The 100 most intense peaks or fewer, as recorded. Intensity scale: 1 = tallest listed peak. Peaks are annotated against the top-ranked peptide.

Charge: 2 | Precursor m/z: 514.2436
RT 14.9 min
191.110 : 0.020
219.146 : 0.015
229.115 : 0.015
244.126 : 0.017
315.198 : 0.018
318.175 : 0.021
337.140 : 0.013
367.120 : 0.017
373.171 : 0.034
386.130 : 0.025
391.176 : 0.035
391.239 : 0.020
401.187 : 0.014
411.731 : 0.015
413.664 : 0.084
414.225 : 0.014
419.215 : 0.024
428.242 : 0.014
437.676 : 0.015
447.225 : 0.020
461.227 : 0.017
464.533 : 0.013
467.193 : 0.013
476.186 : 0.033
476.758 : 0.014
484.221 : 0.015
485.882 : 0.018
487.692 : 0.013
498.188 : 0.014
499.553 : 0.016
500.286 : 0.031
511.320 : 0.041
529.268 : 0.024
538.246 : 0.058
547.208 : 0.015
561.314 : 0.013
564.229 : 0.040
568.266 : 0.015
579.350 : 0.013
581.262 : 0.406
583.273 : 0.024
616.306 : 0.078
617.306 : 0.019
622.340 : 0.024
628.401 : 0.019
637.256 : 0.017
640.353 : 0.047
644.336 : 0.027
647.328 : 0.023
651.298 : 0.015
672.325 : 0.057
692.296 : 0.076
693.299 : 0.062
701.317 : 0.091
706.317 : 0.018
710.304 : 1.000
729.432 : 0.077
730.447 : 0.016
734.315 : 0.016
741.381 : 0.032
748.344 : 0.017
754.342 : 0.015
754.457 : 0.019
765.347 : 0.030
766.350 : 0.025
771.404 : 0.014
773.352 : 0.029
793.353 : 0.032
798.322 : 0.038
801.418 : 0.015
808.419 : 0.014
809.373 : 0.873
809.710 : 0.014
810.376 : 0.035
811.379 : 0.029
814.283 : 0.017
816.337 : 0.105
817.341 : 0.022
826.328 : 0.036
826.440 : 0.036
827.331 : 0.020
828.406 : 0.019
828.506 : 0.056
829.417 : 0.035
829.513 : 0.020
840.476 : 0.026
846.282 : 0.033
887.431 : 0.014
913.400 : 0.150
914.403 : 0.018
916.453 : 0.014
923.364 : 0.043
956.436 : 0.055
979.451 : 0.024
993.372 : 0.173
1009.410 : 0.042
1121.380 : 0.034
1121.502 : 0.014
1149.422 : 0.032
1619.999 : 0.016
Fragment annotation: 229.115 internal-VE, 318.175 b3, 447.225 b4, 564.229 y4-NH3, 581.262 y4, 692.296 y5-H2O, 693.299 y5-H2O isotope, 710.304 y5, 809.373 y6, 810.376 y6 isotope, 811.379 y6 2nd isotope, 956.436 y7
Shortlist:
* AFVEYENR	0.95
Molecular formula: C46H66N12O15; Calculated monoisotopic mass: 1026.4771 Da; Precursor mass error: -4.3 ppm; Matched intensity: 50%; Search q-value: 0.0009; Peptide ends: one end was not made by the enzyme; Residues the ladder does not order: Y5-R8

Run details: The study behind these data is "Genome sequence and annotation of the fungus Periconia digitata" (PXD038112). Sample from Periconia digitata. Recorded for this sample: strain: Y3 (CNCM I-4278); material: mycelium. Digestion protease: trypsin. The data come from timsTOF Pro.